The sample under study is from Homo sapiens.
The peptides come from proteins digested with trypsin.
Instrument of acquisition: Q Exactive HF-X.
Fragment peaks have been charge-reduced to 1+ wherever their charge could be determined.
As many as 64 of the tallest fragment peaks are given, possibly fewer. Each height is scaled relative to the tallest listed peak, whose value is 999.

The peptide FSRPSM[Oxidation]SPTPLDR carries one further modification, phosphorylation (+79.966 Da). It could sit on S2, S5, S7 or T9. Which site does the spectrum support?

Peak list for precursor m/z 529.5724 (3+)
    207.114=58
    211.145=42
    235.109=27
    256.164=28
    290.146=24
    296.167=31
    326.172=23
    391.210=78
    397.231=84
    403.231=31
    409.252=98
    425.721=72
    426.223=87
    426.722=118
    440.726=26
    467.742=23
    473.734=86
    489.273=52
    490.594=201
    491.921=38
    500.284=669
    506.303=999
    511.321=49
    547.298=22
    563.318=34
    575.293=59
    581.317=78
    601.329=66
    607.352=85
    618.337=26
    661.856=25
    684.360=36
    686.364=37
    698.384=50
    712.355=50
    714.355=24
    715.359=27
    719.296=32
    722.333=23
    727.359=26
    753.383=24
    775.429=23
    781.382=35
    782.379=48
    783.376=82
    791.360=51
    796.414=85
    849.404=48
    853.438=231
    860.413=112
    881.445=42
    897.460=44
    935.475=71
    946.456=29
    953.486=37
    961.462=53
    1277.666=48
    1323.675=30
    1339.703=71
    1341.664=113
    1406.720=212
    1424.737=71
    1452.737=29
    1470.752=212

Fits S7, not S5: b5 at 575.293 and b6 at 722.333. The observation of y5 at 601.329 and y6 at 698.384 is consistent with S7 and inconsistent with T9. b2 at 235.109, b3 at 391.210 and b5 at 575.293: consistent with S7, not with S2. The modification is located at S7, i.e. FSRPSM[Oxidation]S[Phospho]PTPLDR.

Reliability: near certain
Peak identities: {"a2": 207.114, "b2": 235.109, "y2": 290.146, "internal PLD": 326.172, "b3": 391.210, "y3": 403.231, "y4": 500.284, "a5": 547.298, "b5": 575.293, "y5": 601.329, "y6": 698.384, "b6": 722.333, "b7-H3PO4": 791.360, "y12-H3PO4": 1341.664}